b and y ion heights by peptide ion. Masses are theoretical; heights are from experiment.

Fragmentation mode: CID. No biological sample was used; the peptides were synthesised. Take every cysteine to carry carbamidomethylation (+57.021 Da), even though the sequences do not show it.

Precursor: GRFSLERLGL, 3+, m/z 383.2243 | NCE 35
132.102 / 7.3 (y1)
181.103 / 0.1 (b3(2+))
189.123 / 10.1 (y2)
214.130 / 1.1 (b2)
224.619 / 3.4 (b4(2+))
281.161 / 62.3 (b5(2+))
294.179 / 15.8 (y5(2+))
302.207 / 10.5 (y3)
345.682 / 26.8 (b6(2+))
350.721 / 10.3 (y6(2+))
361.198 / 3.9 (b3)
394.237 / 0.2 (y7(2+))
423.733 / 25.9 (b7(2+))
448.230 / 16.6 (b4)
458.309 / 29.8 (y4)
467.771 / 1.0 (y8(2+))
480.275 / 35.3 (b8(2+))
508.785 / 77.8 (b9(2+))
545.822 / 0.2 (y9(2+))
561.314 / 14.9 (b5)
587.351 / 100.0 (y5)
690.357 / 0.1 (b6)
700.435 / 3.4 (y6)

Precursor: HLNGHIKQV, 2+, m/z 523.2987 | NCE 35
244.166 / 0.4 (y4(2+))
246.145 / 20.7 (y2)
251.150 / 36.9 (b2)
280.140 / 0.9 (b5(2+))
336.682 / 1.2 (b6(2+))
365.193 / 3.1 (b3)
374.240 / 20.6 (y3)
398.227 / 5.3 (y7(2+))
400.730 / 28.9 (b7(2+))
422.215 / 6.7 (b4)
454.769 / 8.7 (y8(2+))
464.759 / 100.0 (b8(2+))
487.324 / 16.4 (y4)
559.274 / 20.9 (b5)
624.383 / 2.6 (y5)
672.358 / 38.4 (b6)
681.404 / 5.1 (y6)
795.447 / 42.5 (y7)
800.453 / 50.9 (b7)
908.531 / 8.3 (y8)
928.511 / 0.5 (b8)

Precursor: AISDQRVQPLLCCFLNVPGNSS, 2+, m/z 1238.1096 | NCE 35
364.146 / 1.1 (y4)
387.187 / 0.9 (b4)
461.199 / 100.0 (y5)
515.246 / 1.3 (b5)
560.267 / 13.0 (y6)
611.351 / 1.4 (b11(2+))
671.347 / 7.9 (b6)
674.310 / 6.6 (y7)
691.366 / 2.0 (b12(2+))
770.416 / 16.4 (b7)
771.382 / 5.3 (b13(2+))
787.394 / 5.3 (y8)
844.916 / 1.0 (b14(2+))
898.474 / 70.6 (b8)
901.458 / 3.3 (b15(2+))
934.463 / 4.4 (y9)
958.479 / 6.0 (b16(2+))
980.990 / 3.0 (y17(2+))
995.527 / 3.3 (b9)
1045.020 / 6.6 (y18(2+))
1056.540 / 7.3 (b18(2+))
1085.051 / 3.8 (b19(2+))
1094.494 / 7.4 (y10)
1108.611 / 30.2 (b10)
1202.591 / 6.4 (y21(2+))
1221.695 / 46.9 (b11)
1254.524 / 4.3 (y11)
1367.608 / 7.6 (y12)
1381.726 / 12.0 (b12)
1480.692 / 1.2 (y13)
1541.756 / 11.8 (b13)
1577.745 / 33.6 (y14)
1688.825 / 7.5 (b14)
1705.804 / 6.8 (y15)
1801.909 / 18.1 (b15)
1804.872 / 2.0 (y16)
1915.952 / 11.9 (b16)
1960.973 / 1.8 (y17)

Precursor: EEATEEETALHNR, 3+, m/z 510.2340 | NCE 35
145.085 / 0.2 (y2(2+))
175.119 / 0.2 (y1)
259.092 / 1.3 (b2)
270.156 / 0.8 (y4(2+))
289.162 / 0.7 (y2)
305.675 / 3.7 (y5(2+))
330.130 / 0.2 (b3)
356.198 / 5.6 (y6(2+))
420.720 / 16.9 (y7(2+))
426.221 / 3.3 (y3)
431.177 / 0.4 (b4)
485.241 / 60.6 (y8(2+))
539.305 / 0.8 (y4)
549.762 / 100.0 (y9(2+))
560.220 / 0.3 (b5)
600.286 / 65.0 (y10(2+))
610.342 / 0.3 (y5)
620.770 / 0.1 (b11(2+))
635.805 / 41.2 (y11(2+))
677.792 / 0.2 (b12(2+))
689.262 / 0.2 (b6)
711.390 / 0.3 (y6)
818.305 / 0.1 (b7)
840.432 / 0.2 (y7)
969.475 / 0.1 (y8)
990.390 / 0.1 (b9)

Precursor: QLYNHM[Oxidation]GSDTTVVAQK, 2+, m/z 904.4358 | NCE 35
275.171 / 6.6 (y2)
346.208 / 81.2 (y3)
405.213 / 5.6 (b3)
445.277 / 73.6 (y4)
474.206 / 5.4 (b8(2+))
503.264 / 1.3 (y10(2+))
519.256 / 6.0 (b4)
544.345 / 15.9 (y5)
582.243 / 6.0 (b10(2+))
645.311 / 56.0 (y12(2+))
645.393 / 56.0 (y6)
656.315 / 16.9 (b5)
682.301 / 13.1 (b12(2+))
702.333 / 32.2 (y13(2+))
731.835 / 20.2 (b13(2+))
746.441 / 100.0 (y7)
767.354 / 15.5 (b14(2+))
783.865 / 84.5 (y14(2+))
803.350 / 26.3 (b6)
831.383 / 37.0 (b15(2+))
840.406 / 60.7 (y15(2+))
860.372 / 23.1 (b7)
861.468 / 28.0 (y8)
947.404 / 3.8 (b8)
948.500 / 17.5 (y9)
1005.521 / 74.1 (y10)
1062.431 / 18.5 (b9)
1152.557 / 61.4 (y11)
1163.479 / 8.0 (b10)
1264.526 / 9.9 (b11)
1289.615 / 22.9 (y12)
1363.595 / 29.1 (b12)
1403.658 / 18.1 (y13)
1462.663 / 35.4 (b13)
1533.700 / 16.5 (b14)
1566.722 / 3.0 (y14)
1661.759 / 8.4 (b15)

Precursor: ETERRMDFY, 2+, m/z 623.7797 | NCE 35
182.081 / 0.8 (y1)
231.098 / 0.7 (b2)
329.150 / 3.8 (y2)
336.675 / 2.4 (b5(2+))
360.140 / 0.1 (b3)
366.163 / 0.3 (y5(2+))
402.195 / 3.2 (b6(2+))
444.177 / 29.6 (y3)
444.213 / 29.6 (y6(2+))
459.709 / 100.0 (b7(2+))
508.735 / 1.1 (y7(2+))
516.241 / 1.0 (b4)
533.243 / 11.9 (b8(2+))
559.258 / 16.2 (y8(2+))
575.217 / 0.5 (y4)
672.342 / 1.1 (b5)
731.318 / 1.8 (y5)
803.383 / 0.2 (b6)
887.419 / 0.5 (y6)
918.410 / 0.2 (b7)
1065.478 / 0.1 (b8)

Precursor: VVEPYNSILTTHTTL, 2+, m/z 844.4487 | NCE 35
328.187 / 10.0 (b3)
334.197 / 1.0 (y3)
393.721 / 0.1 (y7(2+))
425.239 / 0.6 (b4)
450.263 / 0.1 (y8(2+))
493.779 / 0.3 (y9(2+))
550.801 / 0.6 (y10(2+))
572.304 / 11.4 (y5)
588.303 / 2.4 (b5)
632.333 / 1.3 (y11(2+))
673.352 / 43.2 (y6)
677.854 / 1.6 (b12(2+))
702.346 / 5.9 (b6)
728.378 / 7.5 (b13(2+))
745.380 / 33.1 (y13(2+))
778.901 / 21.7 (b14(2+))
786.436 / 45.1 (y7)
789.378 / 5.0 (b7)
794.914 / 2.1 (y14(2+))
899.520 / 13.3 (y8)
902.462 / 12.0 (b8)
986.552 / 18.7 (y9)
1015.546 / 17.5 (b9)
1100.595 / 16.0 (y10)
1116.594 / 4.3 (b10)
1217.641 / 2.3 (b11)
1263.658 / 3.9 (y11)
1354.700 / 3.1 (b12)
1360.711 / 100.0 (y12)
1455.748 / 2.1 (b13)
1489.753 / 17.6 (y13)
1556.796 / 0.1 (b14)
1588.822 / 0.2 (y14)

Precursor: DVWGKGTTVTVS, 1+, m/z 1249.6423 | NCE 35
401.182 / 0.9 (b3)
458.203 / 4.8 (b4)
586.298 / 5.4 (b5)
607.330 / 0.4 (y6)
643.320 / 6.6 (b6)
664.351 / 1.0 (y7)
744.367 / 38.4 (b7)
792.446 / 7.4 (y8)
845.415 / 8.3 (b8)
849.468 / 13.8 (y9)
944.484 / 45.0 (b9)
1035.547 / 16.7 (y10)
1045.531 / 20.9 (b10)
1134.615 / 11.3 (y11)
1144.600 / 100.0 (b11)

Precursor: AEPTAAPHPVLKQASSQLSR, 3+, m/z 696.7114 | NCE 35
201.087 / 2.6 (b2)
252.150 / 1.2 (y4(2+))
262.151 / 1.1 (y2)
298.140 / 0.7 (b3)
339.182 / 0.6 (y6(2+))
375.235 / 0.8 (y3)
388.190 / 0.3 (b8(2+))
399.187 / 1.8 (b4)
436.717 / 0.5 (b9(2+))
438.730 / 1.4 (y8(2+))
470.225 / 5.3 (b5)
486.251 / 1.0 (b10(2+))
502.778 / 1.7 (y9(2+))
503.294 / 2.8 (y4)
541.262 / 11.2 (b6)
559.320 / 2.5 (y10(2+))
590.326 / 3.0 (y5)
606.840 / 4.1 (b12(2+))
608.854 / 0.3 (y11(2+))
638.314 / 1.9 (b7)
657.380 / 6.0 (y12(2+))
670.870 / 5.1 (b13(2+))
677.358 / 5.0 (y6)
706.388 / 2.1 (b14(2+))
725.910 / 0.9 (y13(2+))
748.395 / 2.5 (y7)
749.904 / 1.9 (b15(2+))
774.436 / 60.8 (y14(2+))
775.373 / 16.0 (b8)
809.955 / 27.5 (y15(2+))
845.473 / 22.4 (y16(2+))
857.450 / 1.5 (b17(2+))
876.453 / 2.4 (y8)
913.992 / 1.3 (b18(2+))
944.524 / 100.0 (y18(2+))
957.508 / 0.6 (b19(2+))
971.495 / 1.5 (b10)
1004.548 / 0.9 (y9)
1009.045 / 0.4 (y19(2+))
1084.579 / 0.7 (b11)
1117.632 / 0.6 (y10)
1212.674 / 0.9 (b12)
1216.701 / 0.2 (y11)
1313.754 / 0.3 (y12)
1411.769 / 0.1 (b14)
1618.902 / 0.1 (y15)

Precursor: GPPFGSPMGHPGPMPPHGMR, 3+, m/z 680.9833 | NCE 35
250.624 / 0.1 (y4(2+))
252.134 / 1.1 (b3)
299.150 / 0.1 (y5(2+))
306.159 / 0.1 (y2)
363.181 / 0.3 (y3)
399.203 / 2.9 (b4)
413.197 / 0.3 (y7(2+))
456.224 / 2.2 (b5)
461.723 / 0.9 (y8(2+))
490.234 / 0.4 (y9(2+))
500.240 / 0.6 (y4)
531.745 / 0.1 (b11(2+))
538.760 / 27.0 (y10(2+))
543.256 / 3.7 (b6)
560.256 / 0.8 (b12(2+))
597.293 / 0.7 (y5)
607.289 / 0.9 (y11(2+))
640.309 / 1.0 (b7)
674.302 / 0.2 (b14(2+))
694.345 / 2.1 (y6)
701.320 / 0.5 (y13(2+))
722.829 / 0.5 (b15(2+))
749.847 / 16.2 (y14(2+))
771.349 / 0.7 (b8)
771.355 / 0.7 (b16(2+))
793.363 / 7.3 (y15(2+))
821.874 / 20.2 (y16(2+))
825.386 / 0.3 (y7)
828.371 / 0.4 (b9)
839.885 / 0.4 (b17(2+))
868.395 / 0.2 (b18(2+))
895.408 / 14.3 (y17(2+))
922.439 / 1.2 (y8)
933.915 / 0.8 (b19(2+))
943.934 / 100.0 (y18(2+))
965.430 / 4.3 (b10)
979.460 / 0.8 (y9)
992.461 / 0.1 (y19(2+))
1062.483 / 0.1 (b11)
1076.513 / 6.2 (y10)
1119.504 / 0.8 (b12)
1213.572 / 0.1 (y11)
1216.557 / 0.3 (b13)
1347.597 / 0.3 (b14)

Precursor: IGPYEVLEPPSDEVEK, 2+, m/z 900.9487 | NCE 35
276.155 / 2.8 (y2)
375.224 / 2.8 (y3)
431.229 / 3.5 (b4)
504.266 / 12.5 (y4)
515.240 / 4.3 (y9(2+))
560.271 / 10.2 (b5)
619.293 / 4.5 (y5)
659.340 / 37.3 (b6)
706.325 / 15.9 (y6)
767.370 / 1.5 (y13(2+))
772.424 / 100.0 (b7)
803.378 / 22.0 (y7)
815.896 / 23.7 (y14(2+))
844.407 / 5.0 (y15(2+))
998.519 / 3.8 (b9)
1029.474 / 68.6 (y9)
1095.572 / 0.5 (b10)
1142.558 / 61.5 (y10)
1182.604 / 1.5 (b11)
1241.626 / 29.2 (y11)
1297.631 / 2.9 (b12)
1370.669 / 7.3 (y12)
1426.674 / 1.8 (b13)
1525.742 / 3.8 (b14)
1533.732 / 0.7 (y13)
1654.785 / 3.4 (b15)
1687.806 / 0.1 (y15)